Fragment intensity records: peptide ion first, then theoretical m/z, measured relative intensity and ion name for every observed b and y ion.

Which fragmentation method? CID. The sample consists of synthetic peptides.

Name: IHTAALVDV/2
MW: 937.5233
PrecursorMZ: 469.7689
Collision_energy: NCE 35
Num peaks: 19
212.121 1 b4(2+)
233.113 63 y2
251.150 1 b2
304.182 1 b6(2+)
332.182 16 y3
352.198 2 b3
353.716 10 b7(2+)
411.229 59 b8(2+)
413.227 2 y8(2+)
423.235 1 b4
445.266 5 y4
494.272 7 b5
516.303 1 y5
587.340 1 y6
607.356 31 b6
688.388 6 y7
706.425 100 b7
821.452 39 b8
825.446 1 y8

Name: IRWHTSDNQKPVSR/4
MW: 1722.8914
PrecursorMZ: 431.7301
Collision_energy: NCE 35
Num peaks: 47
175.119 2 y1
181.113 1 y3(2+)
196.127 1 y5(3+)
198.448 1 b4(3+)
229.640 25 y4(2+)
232.131 1 b5(3+)
261.142 1 b6(3+)
262.151 4 y2
270.192 2 b2
293.687 2 y5(2+)
297.169 6 b4(2+)
299.484 1 b7(3+)
337.498 1 b8(3+)
344.181 3 y9(3+)
347.693 8 b5(2+)
357.716 1 y6(2+)
361.219 9 y3
377.863 2 y10(3+)
391.209 1 b6(2+)
414.738 20 y7(2+)
422.883 34 b10(3+)
423.550 24 y11(3+)
448.722 8 b7(2+)
455.234 1 b11(3+)
456.272 2 b3
458.272 100 y4
472.251 4 y8(2+)
485.576 2 y12(3+)
505.744 17 b8(2+)
515.767 17 y9(2+)
517.267 5 b13(3+)
566.291 14 y10(2+)
569.773 24 b9(2+)
586.367 3 y5
593.331 5 b4
633.821 5 b10(2+)
634.821 2 y11(2+)
682.347 1 b11(2+)
694.378 1 b5
714.426 1 y6
727.860 1 y12(2+)
775.397 1 b13(2+)
781.410 1 b6
805.911 1 y13(2+)
896.437 1 b7
1010.480 1 b8
1138.539 1 b9

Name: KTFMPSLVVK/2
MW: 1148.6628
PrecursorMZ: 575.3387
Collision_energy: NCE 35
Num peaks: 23
230.150 6 b2
246.181 7 y2
273.186 1 y5(2+)
303.159 1 b5(2+)
321.713 1 y6(2+)
345.250 3 y3
377.218 3 b3
387.233 1 y7(2+)
403.217 1 b7(2+)
458.334 1 y4
502.286 4 b9(2+)
508.259 12 b4
511.291 2 y9(2+)
545.366 4 y5
605.312 1 b5
642.419 44 y6
692.344 1 b6
773.459 17 y7
805.428 9 b7
904.496 19 b8
920.527 59 y8
1003.565 30 b9
1021.575 100 y9

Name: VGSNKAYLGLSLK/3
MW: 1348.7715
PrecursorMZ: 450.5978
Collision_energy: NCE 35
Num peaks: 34
147.113 3 y1
157.097 5 b2
174.118 1 y3(2+)
230.660 1 y4(2+)
243.637 2 b5(2+)
244.129 2 b3
259.171 3 y5(2+)
260.197 3 y2
279.156 2 b6(2+)
315.713 15 y6(2+)
347.229 12 y3
358.172 7 b4
360.687 6 b7(2+)
397.245 6 y7(2+)
417.229 18 b8(2+)
432.763 29 y8(2+)
460.313 8 y4
486.267 5 b5
502.282 2 b10(2+)
517.334 71 y5
545.798 4 b11(2+)
553.832 4 y10(2+)
557.304 9 b6
597.348 59 y11(2+)
602.340 3 b12(2+)
625.859 100 y12(2+)
630.419 19 y6
720.367 14 b7
793.482 4 y7
833.452 2 b8
864.519 1 y8
890.473 1 b9
992.614 1 y9
1090.589 1 b11

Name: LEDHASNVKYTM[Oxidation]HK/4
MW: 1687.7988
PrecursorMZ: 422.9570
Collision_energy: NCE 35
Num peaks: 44
142.589 1 y2(2+)
147.113 2 y1
178.090 1 y4(3+)
216.107 2 y3(2+)
243.134 9 b2
248.114 5 b4(2+)
266.631 1 y4(2+)
275.143 1 y6(3+)
283.632 6 b5(2+)
284.172 1 y2
308.165 1 y7(3+)
327.148 2 b6(2+)
332.170 2 b9(3+)
346.180 1 y8(3+)
348.163 7 y5(2+)
358.161 1 b3
375.190 1 y9(3+)
384.170 1 b7(2+)
386.524 2 b10(3+)
398.869 6 y10(3+)
412.210 4 y6(2+)
431.207 1 y3
433.704 1 b8(2+)
444.556 10 y11(3+)
461.744 6 y7(2+)
469.219 1 b12(3+)
482.898 44 y12(3+)
495.220 4 b4
497.751 2 b9(2+)
514.905 22 b13(3+)
518.766 6 y8(2+)
525.912 100 y13(3+)
532.255 3 y4
562.282 10 y9(2+)
566.257 1 b5
579.283 1 b10(2+)
597.800 11 y10(2+)
629.807 1 b11(2+)
653.289 1 b6
666.330 1 y11(2+)
695.318 5 y5
767.332 1 b7
823.413 1 y6
866.400 2 b8

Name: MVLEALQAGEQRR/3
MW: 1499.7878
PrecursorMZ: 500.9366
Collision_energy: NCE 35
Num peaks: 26
166.114 1 y2(2+)
175.119 3 y1
230.143 1 y3(2+)
231.116 9 b2
323.175 1 y5(2+)
331.220 1 y2
344.200 2 b3
358.694 1 y6(2+)
422.723 2 y7(2+)
459.279 1 y3
473.243 3 b4
479.265 6 y8(2+)
514.783 7 y9(2+)
544.280 1 b5
579.305 13 y10(2+)
635.847 100 y11(2+)
645.343 1 y5
657.364 1 b6
663.845 1 b12(2+)
685.381 14 y12(2+)
716.380 1 y6
785.423 1 b7
844.438 1 y7
856.460 1 b8
913.481 1 b9
1042.524 1 b10

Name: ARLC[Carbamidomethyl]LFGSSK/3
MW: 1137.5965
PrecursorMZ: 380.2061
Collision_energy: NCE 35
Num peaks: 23
147.113 3 y1
171.118 1 b3(2+)
189.603 3 y4(2+)
228.146 2 b2
234.145 10 y2
251.134 14 b4(2+)
263.137 59 y5(2+)
307.676 94 b5(2+)
319.679 10 y6(2+)
321.177 9 y3
341.230 3 b3
381.210 1 b6(2+)
399.694 1 y7(2+)
409.721 12 b7(2+)
453.237 2 b8(2+)
456.236 7 y8(2+)
501.260 36 b4
525.267 100 y5
534.287 1 y9(2+)
614.344 54 b5
638.351 9 y6
761.413 2 b6
905.466 1 b8

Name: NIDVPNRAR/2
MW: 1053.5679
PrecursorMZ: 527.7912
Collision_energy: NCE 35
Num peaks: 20
175.119 4 y1
228.134 5 b2
246.156 1 y2
258.654 1 y4(2+)
307.180 11 y5(2+)
343.161 8 b3
356.714 100 y6(2+)
402.257 1 y3
414.228 7 y7(2+)
442.230 2 b4
470.770 2 y8(2+)
516.300 3 y4
539.282 1 b5
613.353 10 y5
653.325 1 b6
712.421 2 y6
809.426 2 b7
827.448 3 y7
880.464 4 b8
940.532 1 y8

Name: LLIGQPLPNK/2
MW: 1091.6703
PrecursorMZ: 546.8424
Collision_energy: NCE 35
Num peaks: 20
227.175 44 b2
261.156 2 y2
340.259 16 b3
348.706 1 y6(2+)
358.208 54 y3
377.216 1 y7(2+)
397.281 5 b4
433.758 46 y8(2+)
471.293 2 y4
490.300 8 y9(2+)
525.340 43 b5
568.345 82 y5
622.392 5 b6
696.404 9 y6
735.476 47 b7
753.425 75 y7
832.529 2 b8
866.509 100 y8
946.572 4 b9
979.594 2 y9

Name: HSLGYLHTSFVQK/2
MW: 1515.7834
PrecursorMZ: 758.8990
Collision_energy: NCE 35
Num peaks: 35
225.098 15 b2
275.171 9 y2
336.179 1 b6(2+)
338.182 8 b3
355.198 1 y6(2+)
374.240 10 y3
395.204 5 b4
423.727 1 y7(2+)
455.233 3 b8(2+)
480.269 8 y8(2+)
498.749 3 b9(2+)
521.308 13 y4
558.267 31 b5
561.801 2 y9(2+)
572.283 15 b10(2+)
590.311 10 y10(2+)
608.340 39 y5
621.817 43 b11(2+)
646.854 26 y11(2+)
671.351 45 b6
685.846 58 b12(2+)
690.370 100 y12(2+)
709.388 47 y6
808.410 31 b7
846.447 65 y7
909.458 16 b8
959.531 51 y8
996.490 7 b9
1122.594 16 y9
1143.558 16 b10
1179.616 59 y10
1242.627 47 b11
1292.700 71 y11
1370.685 10 b12
1379.732 17 y12

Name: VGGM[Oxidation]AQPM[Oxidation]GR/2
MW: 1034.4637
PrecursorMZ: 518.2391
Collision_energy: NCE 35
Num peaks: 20
157.097 1 b2
175.119 5 y1
214.119 2 b3
232.140 7 y2
338.166 4 y6(2+)
361.154 9 b4
379.176 6 y3
411.683 12 y7(2+)
432.191 13 b5
440.194 57 y8(2+)
476.229 100 y4
560.250 33 b6
604.287 22 y5
657.302 2 b7
675.324 20 y6
804.338 4 b8
822.360 1 y7
861.359 2 b9
879.381 4 y8
936.403 1 y9

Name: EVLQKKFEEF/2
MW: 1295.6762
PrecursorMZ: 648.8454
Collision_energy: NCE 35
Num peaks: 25
229.118 11 b2
295.129 7 y2
299.682 1 b5(2+)
342.202 5 b3
350.171 1 y5(2+)
363.729 1 b6(2+)
414.219 2 y6(2+)
424.171 2 y3
470.261 9 b4
478.248 5 y7(2+)
501.785 7 b8(2+)
534.790 100 y8(2+)
566.306 52 b9(2+)
571.240 6 y4
584.324 39 y9(2+)
598.356 4 b5
699.335 29 y5
726.451 10 b6
827.430 42 y6
873.519 9 b7
955.488 18 y7
1002.562 20 b8
1068.572 23 y8
1131.604 2 b9
1167.641 1 y9

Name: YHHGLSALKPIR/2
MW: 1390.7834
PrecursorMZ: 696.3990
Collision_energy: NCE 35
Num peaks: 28
288.203 1 y2
301.130 39 b2
348.167 1 b6(2+)
349.240 2 y6(2+)
385.256 18 y3
392.756 2 y7(2+)
438.188 15 b3
440.227 2 b8(2+)
449.298 2 y8(2+)
477.808 3 y9(2+)
495.210 3 b4
504.275 1 b9(2+)
513.351 11 y4
546.338 100 y10(2+)
608.294 14 b5
609.343 6 b11(2+)
614.867 9 y11(2+)
626.435 9 y5
766.363 7 b7
784.504 21 y7
879.447 11 b8
897.588 10 y8
954.609 47 y9
1007.542 14 b9
1091.668 60 y10
1104.595 2 b10
1217.679 7 b11
1228.727 1 y11

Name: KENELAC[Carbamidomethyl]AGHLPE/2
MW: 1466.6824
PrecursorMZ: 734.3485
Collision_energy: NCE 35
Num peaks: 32
245.113 29 y2
258.145 1 b2
312.161 1 y6(2+)
343.179 1 b6(2+)
358.197 5 y3
372.188 1 b3
423.195 1 b7(2+)
458.713 1 b8(2+)
484.237 1 y9(2+)
487.224 1 b9(2+)
495.256 2 y4
501.230 1 b4
552.278 4 y5
555.753 27 b10(2+)
612.296 44 b11(2+)
614.314 5 b5
623.315 4 y6
660.822 9 b12(2+)
670.301 2 y12(2+)
685.352 6 b6
783.345 6 y7
845.382 3 b7
854.383 10 y8
916.419 6 b8
967.467 5 y9
973.441 4 b9
1096.509 2 y10
1110.500 17 b10
1210.552 2 y11
1223.584 100 b11
1320.636 1 b12
1339.595 5 y12